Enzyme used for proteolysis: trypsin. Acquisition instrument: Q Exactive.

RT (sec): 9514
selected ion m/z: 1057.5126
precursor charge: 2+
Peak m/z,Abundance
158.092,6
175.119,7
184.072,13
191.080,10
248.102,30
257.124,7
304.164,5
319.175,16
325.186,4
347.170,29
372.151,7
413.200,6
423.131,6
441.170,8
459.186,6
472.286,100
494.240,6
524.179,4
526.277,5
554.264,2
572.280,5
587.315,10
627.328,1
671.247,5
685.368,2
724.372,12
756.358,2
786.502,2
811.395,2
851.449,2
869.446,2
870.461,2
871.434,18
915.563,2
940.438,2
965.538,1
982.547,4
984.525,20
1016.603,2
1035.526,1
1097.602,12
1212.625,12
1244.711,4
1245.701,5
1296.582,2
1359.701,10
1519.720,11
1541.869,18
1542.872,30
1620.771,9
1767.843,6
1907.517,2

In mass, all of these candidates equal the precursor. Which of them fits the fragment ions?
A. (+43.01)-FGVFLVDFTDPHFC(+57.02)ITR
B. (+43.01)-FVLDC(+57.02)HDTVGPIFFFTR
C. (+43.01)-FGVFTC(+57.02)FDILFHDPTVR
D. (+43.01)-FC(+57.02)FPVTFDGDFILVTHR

The answer is C.

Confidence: 90%
Peaks accounted for: y4 (472.286) | b2 (248.102) | b3 (347.170) | y8 (984.525) | y7 (871.434) | a3 (319.175) | y9 (1097.602) | y6 (724.372) | y10 (1212.625) | y12 (1519.720) | y11 (1359.701) | y5 (587.315) | b1 (191.080) | y13 (1620.771) | y1 (175.119) | internal-C(+57.02)FD (423.131) | y1-NH3 (158.092) | internal-DPTV (413.200) | y14 (1767.843) | b4 (494.240) | internal-GVF (304.164) | internal-TC(+57.02)FD (524.179)